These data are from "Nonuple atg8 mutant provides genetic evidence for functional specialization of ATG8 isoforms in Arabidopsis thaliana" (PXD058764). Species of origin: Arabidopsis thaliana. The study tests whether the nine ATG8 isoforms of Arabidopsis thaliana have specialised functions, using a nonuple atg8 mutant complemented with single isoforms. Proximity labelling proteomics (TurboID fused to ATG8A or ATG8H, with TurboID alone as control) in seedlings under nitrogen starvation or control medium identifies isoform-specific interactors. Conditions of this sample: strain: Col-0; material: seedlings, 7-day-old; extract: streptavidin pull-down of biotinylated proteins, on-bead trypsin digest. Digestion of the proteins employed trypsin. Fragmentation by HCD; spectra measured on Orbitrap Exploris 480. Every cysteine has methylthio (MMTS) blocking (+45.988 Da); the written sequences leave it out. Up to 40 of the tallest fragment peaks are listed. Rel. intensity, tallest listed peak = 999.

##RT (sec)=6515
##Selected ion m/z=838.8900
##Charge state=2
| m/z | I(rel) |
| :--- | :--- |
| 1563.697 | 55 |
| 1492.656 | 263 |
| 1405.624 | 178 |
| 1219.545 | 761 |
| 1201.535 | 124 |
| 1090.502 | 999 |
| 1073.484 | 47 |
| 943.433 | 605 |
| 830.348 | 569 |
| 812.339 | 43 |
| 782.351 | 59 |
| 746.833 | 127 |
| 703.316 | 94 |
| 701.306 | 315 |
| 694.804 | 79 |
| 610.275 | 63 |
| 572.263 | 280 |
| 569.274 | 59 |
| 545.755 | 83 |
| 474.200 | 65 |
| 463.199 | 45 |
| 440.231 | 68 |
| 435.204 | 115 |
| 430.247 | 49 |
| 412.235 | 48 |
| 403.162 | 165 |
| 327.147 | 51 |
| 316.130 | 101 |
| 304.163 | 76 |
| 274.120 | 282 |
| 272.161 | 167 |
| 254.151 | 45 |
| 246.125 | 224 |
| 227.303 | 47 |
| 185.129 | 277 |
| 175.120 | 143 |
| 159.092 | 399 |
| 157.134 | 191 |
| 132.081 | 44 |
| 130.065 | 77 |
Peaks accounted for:
a2	157.134
immonium W	159.092
y1	175.120
b2	185.129
int SW-CO	246.125
b3-H2O	254.151
b3	272.161
int SW	274.120
y2	304.163
int WE	316.130
int SWE	403.162
y3	435.204
b4-H2O	440.231
int WEF	463.199
int ASWE	474.200
y8++	545.755
b5-H2O	569.274
y4	572.263
y9++	610.275
y10-NH3++	694.804
y5	701.306
y10++	703.316
y11++	746.833
y12++	782.351
y6-H2O	812.339
y6	830.348
y7	943.433
y8-NH3	1073.484
y8	1090.502
y9-H2O	1201.535
y9	1219.545
y10	1405.624
y11	1492.656
y12	1563.697
Sequence: LASWEFLEEHMER, 0.99
Mass error: -0.6 ppm; Matched intensity: 96%; From protein: Acetyl-CoA carboxylase 1 (ACC1, Q38970); Neutral mass: 1675.765 Da; Specificity: one end was not made by the enzyme; Residues whose order the peaks leave open: none